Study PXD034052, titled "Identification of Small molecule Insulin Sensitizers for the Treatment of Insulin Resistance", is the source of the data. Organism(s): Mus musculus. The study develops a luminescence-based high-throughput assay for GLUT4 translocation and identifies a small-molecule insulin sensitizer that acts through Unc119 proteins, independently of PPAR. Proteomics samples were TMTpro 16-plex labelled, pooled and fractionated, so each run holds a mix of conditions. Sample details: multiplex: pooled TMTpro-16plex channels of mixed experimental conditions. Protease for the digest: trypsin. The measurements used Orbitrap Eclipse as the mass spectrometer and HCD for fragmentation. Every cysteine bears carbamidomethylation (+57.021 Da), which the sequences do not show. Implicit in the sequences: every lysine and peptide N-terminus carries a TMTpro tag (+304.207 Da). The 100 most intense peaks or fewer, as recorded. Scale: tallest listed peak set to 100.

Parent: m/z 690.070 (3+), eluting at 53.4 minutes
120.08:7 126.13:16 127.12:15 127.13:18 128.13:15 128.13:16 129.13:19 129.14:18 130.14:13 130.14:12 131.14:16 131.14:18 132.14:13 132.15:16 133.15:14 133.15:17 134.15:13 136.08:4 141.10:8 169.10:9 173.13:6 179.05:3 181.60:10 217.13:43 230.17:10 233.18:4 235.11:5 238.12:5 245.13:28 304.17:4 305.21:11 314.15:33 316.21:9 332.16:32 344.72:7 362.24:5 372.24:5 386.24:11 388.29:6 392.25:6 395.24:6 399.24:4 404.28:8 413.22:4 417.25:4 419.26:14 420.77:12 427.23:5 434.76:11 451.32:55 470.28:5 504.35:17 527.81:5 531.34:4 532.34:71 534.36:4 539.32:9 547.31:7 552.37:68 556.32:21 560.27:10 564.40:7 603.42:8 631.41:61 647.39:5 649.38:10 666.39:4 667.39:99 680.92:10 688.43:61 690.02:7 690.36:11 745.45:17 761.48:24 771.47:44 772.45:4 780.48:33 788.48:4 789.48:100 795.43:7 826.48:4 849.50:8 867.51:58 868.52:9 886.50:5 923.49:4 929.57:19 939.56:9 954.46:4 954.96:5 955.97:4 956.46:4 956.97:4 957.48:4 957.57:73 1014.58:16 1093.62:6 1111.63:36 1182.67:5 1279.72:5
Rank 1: GGLVGTPAPFSIDTK
Conf.: 99%
Elemental formula: C82[13C]14H156N18[15N]4O27
Matched intensity: 83%
Bond coverage: 14 of 14
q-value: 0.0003
Taxon: Mus musculus
Residues whose order the peaks leave open: none
Assigned peaks: 120.08 imm(F), 126.13 reporter, 127.12 reporter, 127.13 reporter, 128.13 reporter, 128.13 reporter, 129.13 reporter, 129.14 reporter, 130.14 reporter, 130.14 reporter, 131.14 reporter, 131.14 reporter, 132.14 reporter, 132.15 reporter, 133.15 reporter, 133.15 reporter, 134.15 reporter, 141.10 int PA-CO, 169.10 int PA, 217.13 int PF-CO, 235.11 int FS, 245.13 int PF, 305.21 intact tag, 314.15 int PFS-H2O, 332.16 int PFS, 362.24 b1, 413.22 int PAPF, 419.26 b2, 451.32 y1, 504.35 a3, 532.34 b3, 534.36 y2-H2O, 547.31 y7-H2O++, 552.37 y2, 556.32 y7++, 560.27 int PFSID, 603.42 a4, 631.41 b4, 649.38 y3-H2O, 667.39 y3, 688.43 b5, 761.48 a6, 771.47 b6-H2O, 780.48 y4, 789.48 b6, 849.50 y5-H2O, 867.51 y5, 868.52 y5 isotope, 929.57 a8, 939.56 b8-H2O, 957.57 b8, 1014.58 y6, 1093.62 y7-H2O, 1111.63 y7, 1182.67 y8, 1279.72 y9